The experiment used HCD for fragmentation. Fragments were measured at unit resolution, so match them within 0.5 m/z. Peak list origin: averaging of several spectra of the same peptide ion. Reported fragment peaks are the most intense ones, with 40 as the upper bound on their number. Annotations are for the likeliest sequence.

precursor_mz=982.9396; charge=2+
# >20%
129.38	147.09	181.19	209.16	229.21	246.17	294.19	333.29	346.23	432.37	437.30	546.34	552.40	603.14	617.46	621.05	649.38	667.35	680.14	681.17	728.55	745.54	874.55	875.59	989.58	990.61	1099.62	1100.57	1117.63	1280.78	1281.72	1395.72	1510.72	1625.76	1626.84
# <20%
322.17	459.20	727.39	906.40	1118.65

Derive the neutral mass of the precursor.
1963.865 Da, obtained as 2 × (m/z − 1.00728).

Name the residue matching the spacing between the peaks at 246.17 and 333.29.
The spacing comes out at 87.12. That corresponds to serine (S), residue mass 87.03.

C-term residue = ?
K, that is, lysine.

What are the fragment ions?
147.09 y(1), 209.16 b(2)-H2O, 229.21 y(2)-NH3, 246.17 y(2), 322.17 b(3)-H2O, 333.29 y(3), 432.37 y(4), 437.30 b(4)-H2O, 546.34 y(5), 552.40 b(5)-H2O, 617.46 y(6), 667.35 b(6)-H2O, 728.55 y(7)-NH3, 745.54 y(7), 874.55 y(8), 875.59 y(8) M+1, 989.58 y(9), 990.61 y(9) M+1, 1099.62 y(10)-H2O, 1100.57 y(10)-NH3, 1117.63 y(10), 1118.65 y(10) M+1, 1280.78 y(11), 1281.72 y(11) M+1, 1395.72 y(12), 1510.72 y(13), 1625.76 y(14), 1626.84 y(14) M+1

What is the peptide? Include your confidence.
EPIDDDYQDEQANVSVK, firm